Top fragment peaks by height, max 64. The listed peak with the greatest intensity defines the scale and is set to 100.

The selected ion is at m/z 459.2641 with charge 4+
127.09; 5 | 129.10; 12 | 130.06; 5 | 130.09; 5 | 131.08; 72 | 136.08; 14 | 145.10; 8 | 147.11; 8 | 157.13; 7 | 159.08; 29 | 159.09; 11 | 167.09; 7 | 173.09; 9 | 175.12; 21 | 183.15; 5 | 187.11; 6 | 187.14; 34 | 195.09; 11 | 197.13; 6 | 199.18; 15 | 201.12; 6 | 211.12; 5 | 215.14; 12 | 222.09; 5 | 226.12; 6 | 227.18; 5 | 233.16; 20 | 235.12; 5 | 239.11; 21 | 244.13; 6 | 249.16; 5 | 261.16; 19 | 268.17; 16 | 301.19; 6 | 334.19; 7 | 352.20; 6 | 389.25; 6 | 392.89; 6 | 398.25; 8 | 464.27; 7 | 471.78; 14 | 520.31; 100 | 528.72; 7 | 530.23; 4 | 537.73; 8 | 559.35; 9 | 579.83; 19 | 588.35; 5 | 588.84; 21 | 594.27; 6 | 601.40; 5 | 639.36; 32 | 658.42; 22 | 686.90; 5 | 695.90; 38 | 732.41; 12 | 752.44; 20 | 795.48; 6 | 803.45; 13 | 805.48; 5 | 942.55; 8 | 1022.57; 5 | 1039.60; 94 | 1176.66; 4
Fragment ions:
y1 +R: 175.12
y3 +TL: 389.25
y5 +VI: 601.40
y6 +H(+57.02): 795.48
y6++: 398.25
y7 +F: 942.55
y7++: 471.78
y8 +P: 1039.60
y8++: 520.31
y9 +H: 1176.66
y9++: 588.84
y9+++: 392.89
y10++ +T: 639.36
y11++ +I: 695.90
y11+++: 464.27
y12++ +L: 752.44
b2 +SA: 159.08
y8-NH3: 1022.57
y9-H2O++: 579.83
y11-H2O++: 686.90
a2: 131.08
int AT-CO: 145.10
int AT: 173.09
int TL-CO: 187.14
int TL-H2O: 197.13
int LI-CO: 199.18
int TH-CO: 211.12
int TL: 215.14
int AAT-H2O: 226.12
int LI: 227.18
int HP: 235.12
int TH: 239.11
int AAT: 244.13
int ITH-H2O: 334.19
int ITH: 352.20
Best hit: SAATLITHPFH(+57.02)VITLR (45%)

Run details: The sample under study is from Mus musculus. Recorded for this sample: genotype: wild type. The enzyme used for digestion was trypsin. Acquired on Q Exactive Plus with HCD.